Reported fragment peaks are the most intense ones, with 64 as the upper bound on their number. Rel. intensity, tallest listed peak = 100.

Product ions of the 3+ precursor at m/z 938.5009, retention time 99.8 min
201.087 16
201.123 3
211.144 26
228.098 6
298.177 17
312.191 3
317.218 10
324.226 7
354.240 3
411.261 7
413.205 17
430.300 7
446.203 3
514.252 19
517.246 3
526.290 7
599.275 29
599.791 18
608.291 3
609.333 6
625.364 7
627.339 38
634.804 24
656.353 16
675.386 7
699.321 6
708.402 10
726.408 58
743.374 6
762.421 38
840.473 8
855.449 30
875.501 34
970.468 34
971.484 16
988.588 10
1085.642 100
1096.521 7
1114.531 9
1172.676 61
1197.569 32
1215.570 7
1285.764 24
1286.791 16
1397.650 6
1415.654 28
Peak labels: 317.218 -> y3; 430.300 -> y4; 675.386 -> y6; 762.421 -> y7; 875.501 -> y8; 988.588 -> y9; 1085.642 -> y10; 1172.676 -> y11; 1285.764 -> y12; 312.191 -> b3; 514.252 -> b5; 627.339 -> b6; 726.408 -> b7; 855.449 -> b8; 970.468 -> b9; 1114.531 -> b11; 1215.570 -> b12; 1415.654 -> b14; 609.333 -> b6-H2O; 708.402 -> b7-H2O; 1096.521 -> b11-H2O; 1197.569 -> b12-H2O; 1397.650 -> b14-H2O; 201.087 -> internal AE; 201.123 -> internal IS; 211.144 -> internal PI; 298.177 -> internal PIS; 324.226 -> internal PLL; 411.261 -> internal ILSP; 413.205 -> internal PISD; 526.290 -> internal PISDL
Candidate: TPISDLVEDSGTAEILSPLLSNMLAVK (confidence 0.98)
Modifications: none; Elemental formula: C123H209N29O43S; Calculated monoisotopic mass: 2812.4780 Da; Share of listed intensity explained: 81%; Bond coverage: 18 of 26; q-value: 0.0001

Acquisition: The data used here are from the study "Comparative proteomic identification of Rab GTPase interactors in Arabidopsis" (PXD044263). The sample was obtained from Arabidopsis thaliana. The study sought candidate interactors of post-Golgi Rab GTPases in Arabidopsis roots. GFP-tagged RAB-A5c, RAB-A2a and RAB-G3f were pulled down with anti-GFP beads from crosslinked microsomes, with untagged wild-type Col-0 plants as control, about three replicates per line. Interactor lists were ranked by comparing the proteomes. Sample conditions: strain: Col-0; material: roots; treatment: naphthyl acetic acid; dose: 5 µM; time: 3 days after treatment (17 days growth); medium: 0.3x Murashige and Skoog, 1% sucrose, liquid; extract: anti-GFP co-immunoprecipitation of crosslinked microsomes. The peptides come from proteins digested with trypsin. The spectra were recorded on Q Exactive.